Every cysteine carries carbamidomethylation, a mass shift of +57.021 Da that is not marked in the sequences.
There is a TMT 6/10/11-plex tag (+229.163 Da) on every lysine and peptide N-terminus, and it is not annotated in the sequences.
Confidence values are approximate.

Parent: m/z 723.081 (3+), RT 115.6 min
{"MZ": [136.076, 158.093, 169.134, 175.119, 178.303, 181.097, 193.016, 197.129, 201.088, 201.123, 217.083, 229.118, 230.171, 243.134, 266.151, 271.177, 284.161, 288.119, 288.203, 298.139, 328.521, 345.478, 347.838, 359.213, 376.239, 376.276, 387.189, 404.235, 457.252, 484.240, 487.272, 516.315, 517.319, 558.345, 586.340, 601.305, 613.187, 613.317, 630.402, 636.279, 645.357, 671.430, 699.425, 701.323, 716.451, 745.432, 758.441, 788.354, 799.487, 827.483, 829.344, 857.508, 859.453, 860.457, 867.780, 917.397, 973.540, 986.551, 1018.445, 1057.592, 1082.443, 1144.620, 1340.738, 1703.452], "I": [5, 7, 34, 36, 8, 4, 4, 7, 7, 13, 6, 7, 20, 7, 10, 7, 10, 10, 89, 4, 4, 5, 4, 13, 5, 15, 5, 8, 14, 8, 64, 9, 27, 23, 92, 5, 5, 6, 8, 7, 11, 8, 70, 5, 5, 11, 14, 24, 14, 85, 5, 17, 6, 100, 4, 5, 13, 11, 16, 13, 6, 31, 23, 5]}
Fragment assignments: 158.093 = y(1)-NH3 | 169.134 = int PV-CO | 175.119 = y(1) | 197.129 = int PV | 201.088 = int AE | 201.123 = int EV-CO | 229.118 = int EV | 230.171 = tag ion | 243.134 = int LE | 266.151 = int PVS-H2O | 271.177 = y(2)-NH3 | 284.161 = int PVS | 288.119 = int SAE | 288.203 = y(2) | 359.213 = b(1) | 387.189 = int VSAE | 484.240 = int PVSAE | 487.272 = b(2) | 516.315 = y(4) | 558.345 = a(3) | 586.340 = b(3) | 645.357 = y(5) | 671.430 = a(4) | 699.425 = b(4) | 758.441 = y(6) | 799.487 = a(5) | 827.483 = b(5) | 857.508 = y(7) | 986.551 = y(8) | 1057.592 = y(9) | 1144.620 = y(10) | 1340.738 = y(12)
Call: EQVLQPVSAEVLELDIR (0.99)
Modifications: only the fixed ones | Calculated monoisotopic mass: 2166.2099 Da | Share of listed intensity explained: 69% | Bond coverage: 14 of 16 | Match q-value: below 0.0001 | Source protein: Guanine nucleotide-binding protein-like 1 (Gnl1, P36916) | Precursor neutral mass: 2166.221 Da | Order not fixed by the main ion series: P6-V7, L14-D15
Probably co-isolated: SSLLDDLLTESEDM(ox)AQR [z=3] - 404.235 = b(2) | 517.319 = b(3) | 630.402 = b(4) | 636.279 = y(5) | 745.432 = b(5) | 860.457 = b(6) | 973.540 = b(7) | 1082.443 = y(9)

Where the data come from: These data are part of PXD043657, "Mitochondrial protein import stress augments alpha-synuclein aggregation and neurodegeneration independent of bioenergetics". Source species: Mus musculus. Experimental condition: material: spinal cord, Triton X-100 insoluble fraction; extract: 0.5% Triton X-100 insoluble fraction. The proteins had been digested by trypsin. The instrument used was Orbitrap Fusion Lumos.